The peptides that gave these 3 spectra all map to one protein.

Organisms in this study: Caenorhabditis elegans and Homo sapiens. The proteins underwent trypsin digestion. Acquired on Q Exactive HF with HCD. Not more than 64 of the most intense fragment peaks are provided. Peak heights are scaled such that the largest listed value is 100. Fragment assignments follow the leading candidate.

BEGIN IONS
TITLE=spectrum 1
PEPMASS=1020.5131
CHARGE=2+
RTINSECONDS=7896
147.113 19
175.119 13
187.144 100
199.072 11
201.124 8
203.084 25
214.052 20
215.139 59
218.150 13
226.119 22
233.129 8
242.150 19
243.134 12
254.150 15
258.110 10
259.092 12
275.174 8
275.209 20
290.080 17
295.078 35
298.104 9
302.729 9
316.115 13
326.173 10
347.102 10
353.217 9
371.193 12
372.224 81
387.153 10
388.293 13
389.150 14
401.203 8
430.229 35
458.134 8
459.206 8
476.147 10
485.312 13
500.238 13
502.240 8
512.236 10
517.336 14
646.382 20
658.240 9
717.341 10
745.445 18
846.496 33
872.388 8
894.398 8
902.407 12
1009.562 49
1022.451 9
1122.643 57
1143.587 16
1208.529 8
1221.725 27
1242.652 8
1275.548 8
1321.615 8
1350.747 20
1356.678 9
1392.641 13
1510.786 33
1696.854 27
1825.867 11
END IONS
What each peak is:
* 147.113 = y1
* 187.144 = a2
* 201.124 = int TV
* 215.139 = b2
* 243.134 = int LE
* 259.092 = int EE
* 275.209 = y2
* 290.080 = int EC[Carbamidomethyl]
* 298.104 = int EGE-H2O
* 316.115 = int EGE
* 326.173 = b3-H2O
* 347.102 = int GEC[Carbamidomethyl]
* 388.293 = y3
* 389.150 = int C[Carbamidomethyl]EV
* 401.203 = b4
* 459.206 = int TVEE
* 476.147 = int EGEC[Carbamidomethyl]
* 512.236 = b5-H2O
* 517.336 = y4
* 646.382 = y5
* 745.445 = y6
* 846.496 = y7
* 1009.562 = y8
* 1122.643 = y9
* 1221.725 = y10
* 1350.747 = y11
* 1510.786 = y12
* 1696.854 = y14
Best candidate: TLEGEC[Carbamidomethyl]EVLYTVEEIKK
Certainty: secure
Probably co-isolated: IQEELANVAEESIEIPQK [z=2] - b2 242.150, y2 275.174, b3 371.193, y3 372.224, y4 485.312, b4 500.238, y10 1143.587

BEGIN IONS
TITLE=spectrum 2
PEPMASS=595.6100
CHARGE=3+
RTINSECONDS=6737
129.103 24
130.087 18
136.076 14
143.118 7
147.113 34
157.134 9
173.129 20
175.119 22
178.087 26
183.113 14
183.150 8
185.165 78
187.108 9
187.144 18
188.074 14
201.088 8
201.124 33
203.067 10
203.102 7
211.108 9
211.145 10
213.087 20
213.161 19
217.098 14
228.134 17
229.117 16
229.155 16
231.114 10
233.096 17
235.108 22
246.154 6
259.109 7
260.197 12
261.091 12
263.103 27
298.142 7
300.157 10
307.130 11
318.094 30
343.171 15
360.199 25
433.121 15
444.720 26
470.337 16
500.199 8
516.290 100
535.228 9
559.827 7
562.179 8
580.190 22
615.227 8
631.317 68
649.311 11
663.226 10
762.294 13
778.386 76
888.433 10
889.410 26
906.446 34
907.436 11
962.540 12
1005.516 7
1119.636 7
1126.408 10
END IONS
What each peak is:
* 173.129 = int VT-CO
* 175.119 = y1
* 183.113 = int VT-H2O
* 201.124 = int VT
* 203.067 = int DS
* 228.134 = int VQ
* 235.108 = a2
* 246.154 = y2
* 263.103 = b2
* 318.094 = int DSD
* 343.171 = y3-NH3
* 360.199 = y3
* 433.121 = int DSDD
* 444.720 = y8-H2O++
* 516.290 = y5
* 562.179 = b5-H2O
* 580.190 = b5
* 631.317 = y6
* 762.294 = b7-H2O
* 778.386 = y7
* 888.433 = y8-H2O
* 889.410 = y8-NH3
* 906.446 = y8
* 1005.516 = y9
Best candidate: FDSDDVTVQFDGVNAR
Certainty: secure

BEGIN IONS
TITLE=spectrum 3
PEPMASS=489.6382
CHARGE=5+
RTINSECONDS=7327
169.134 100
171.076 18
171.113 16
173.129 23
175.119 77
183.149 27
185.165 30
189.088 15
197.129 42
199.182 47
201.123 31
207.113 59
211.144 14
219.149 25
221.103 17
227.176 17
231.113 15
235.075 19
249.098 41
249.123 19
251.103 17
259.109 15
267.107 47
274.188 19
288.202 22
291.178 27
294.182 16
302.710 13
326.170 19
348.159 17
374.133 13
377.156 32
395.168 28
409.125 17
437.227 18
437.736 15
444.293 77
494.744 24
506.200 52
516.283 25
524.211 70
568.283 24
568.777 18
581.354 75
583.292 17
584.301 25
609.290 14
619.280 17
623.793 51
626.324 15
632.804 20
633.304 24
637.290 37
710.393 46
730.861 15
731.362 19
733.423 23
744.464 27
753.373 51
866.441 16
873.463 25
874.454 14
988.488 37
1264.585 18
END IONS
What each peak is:
* 169.134 = int PV-CO
* 171.113 = int GL
* 173.129 = int LS-CO
* 175.119 = y1
* 197.129 = int PV
* 199.182 = int LL-CO
* 201.123 = int LS
* 227.176 = int LL
* 235.075 = int SM[Oxidation]
* 249.098 = b2-H2O
* 267.107 = b2
* 274.188 = y2
* 291.178 = y5++
* 326.170 = int PVE
* 348.159 = int LSM[Oxidation]
* 377.156 = b3-H2O
* 395.168 = b3
* 437.227 = y7++
* 444.293 = y4
* 494.744 = y8++
* 506.200 = b4-H2O
* 524.211 = b4
* 568.283 = y9++
* 581.354 = y5
* 619.280 = b5-H2O
* 623.793 = y10-H2O++
* 632.804 = y10++
* 633.304 = y10++ isotope
* 637.290 = b5
* 710.393 = y6
* 730.861 = y12++
* 731.362 = y12++ isotope
* 873.463 = y7
* 988.488 = y8
* 1264.585 = y10
Best candidate: EHQELLSM[Oxidation]PVEFDYEHGLVR
Certainty: secure

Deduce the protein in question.
Vitellogenin-6 (vit-6, P18948, Caenorhabditis elegans).